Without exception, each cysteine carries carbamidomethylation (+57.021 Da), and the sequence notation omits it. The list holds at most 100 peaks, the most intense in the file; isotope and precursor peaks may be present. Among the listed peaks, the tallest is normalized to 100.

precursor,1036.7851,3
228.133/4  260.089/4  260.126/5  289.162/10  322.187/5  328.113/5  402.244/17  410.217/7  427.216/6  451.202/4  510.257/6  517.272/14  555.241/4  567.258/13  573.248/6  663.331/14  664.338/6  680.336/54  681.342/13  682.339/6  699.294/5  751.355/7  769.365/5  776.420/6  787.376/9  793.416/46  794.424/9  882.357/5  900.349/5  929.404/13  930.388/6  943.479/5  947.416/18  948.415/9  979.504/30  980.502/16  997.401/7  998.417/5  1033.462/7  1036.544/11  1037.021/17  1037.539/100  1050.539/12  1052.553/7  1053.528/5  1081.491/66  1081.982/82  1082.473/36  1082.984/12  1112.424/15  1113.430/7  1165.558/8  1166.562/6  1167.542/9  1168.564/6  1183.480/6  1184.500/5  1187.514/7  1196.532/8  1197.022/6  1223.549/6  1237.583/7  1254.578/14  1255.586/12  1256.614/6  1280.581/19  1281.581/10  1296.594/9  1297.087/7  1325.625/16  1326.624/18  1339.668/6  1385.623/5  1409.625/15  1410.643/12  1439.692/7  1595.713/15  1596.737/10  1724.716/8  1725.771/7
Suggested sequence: TASPSELTCPPGWEWEDDAWIYDINR (confidence 0.90)
Monoisotopic mass: 3107.3607 Da; Mass error: -8.8 ppm; Cleavages seen: 15 of 25; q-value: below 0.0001; Observed mass: 3107.333 Da
Interpreted peaks: y17^2 (1081.491); y5 (680.336); y6 (793.416); y7 (979.504); y10 (1280.581); b9 (947.416); y3 (402.244); y7 isotope (980.502); y11 (1409.625); y12 (1595.713); y4 (517.272); PPGWE internal (567.258); y5 isotope (681.342); b9-18 (929.404); y8 (1050.539); y2 (289.162); y10 isotope (1281.581); y6 isotope (794.424); b9 isotope (948.415); b8 (787.376); y9 (1165.558); y9 isotope (1166.562); b6 (573.248); y5 2nd isotope (682.339); PSEL internal (427.216); b8-18 (769.365); b3 (260.126); b6-18 (555.241); IN internal (228.133)

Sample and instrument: This sample is of Cricetulus griseus origin. Sample conditions: strain: CHO-K1 (monoclonal antibody producing); material: cells; medium: SFM-II; treatment: 37 °C (no shift). Digestion enzyme: trypsin. Note that the data were acquired on Orbitrap Eclipse with HCD fragmentation.